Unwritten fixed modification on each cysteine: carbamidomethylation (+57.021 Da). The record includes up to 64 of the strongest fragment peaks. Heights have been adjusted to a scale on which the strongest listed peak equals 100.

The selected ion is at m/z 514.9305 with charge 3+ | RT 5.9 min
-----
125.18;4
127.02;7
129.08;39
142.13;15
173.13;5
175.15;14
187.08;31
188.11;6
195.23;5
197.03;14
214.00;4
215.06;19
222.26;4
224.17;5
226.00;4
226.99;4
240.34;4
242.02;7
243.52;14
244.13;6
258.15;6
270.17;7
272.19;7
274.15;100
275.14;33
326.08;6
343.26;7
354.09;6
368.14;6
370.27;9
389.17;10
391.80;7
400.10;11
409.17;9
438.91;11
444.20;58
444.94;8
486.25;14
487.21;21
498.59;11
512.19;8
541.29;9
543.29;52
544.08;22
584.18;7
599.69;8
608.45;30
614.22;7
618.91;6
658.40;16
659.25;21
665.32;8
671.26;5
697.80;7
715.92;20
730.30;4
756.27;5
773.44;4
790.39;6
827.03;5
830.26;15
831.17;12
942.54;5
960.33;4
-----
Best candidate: LTLKQEGDDGPDVR
Certainty: 99%
Modified residues: none; Formula: C64H107N19O25; Theoretical neutral mass: 1541.7686 Da; Mass error: +0.7 ppm; Cleavages seen: 10 of 13; Neutral mass: 1541.770 Da; Order not fixed by the main ion series: L1-T2, K4-E6
Labelled peaks:
* 175.15 = y1
* 187.08 = a2
* 195.23 = y3++
* 197.03 = b2-H2O
* 215.06 = b2
* 243.52 = y4++
* 272.19 = y5++
* 274.15 = y2
* 389.17 = y3
* 486.25 = y4
* 543.29 = y5
* 608.45 = y11++
* 658.40 = y6
* 756.27 = y7-NH3
* 773.44 = y7
* 830.26 = y8

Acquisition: The data also support Vero E6 genome annotation and spectral libraries for DIA and PRM assays of viral proteins. Protein cleavage by trypsin. Analysis was carried out on Orbitrap Fusion Lumos. MS2 resolution: low (0.5 m/z tolerance).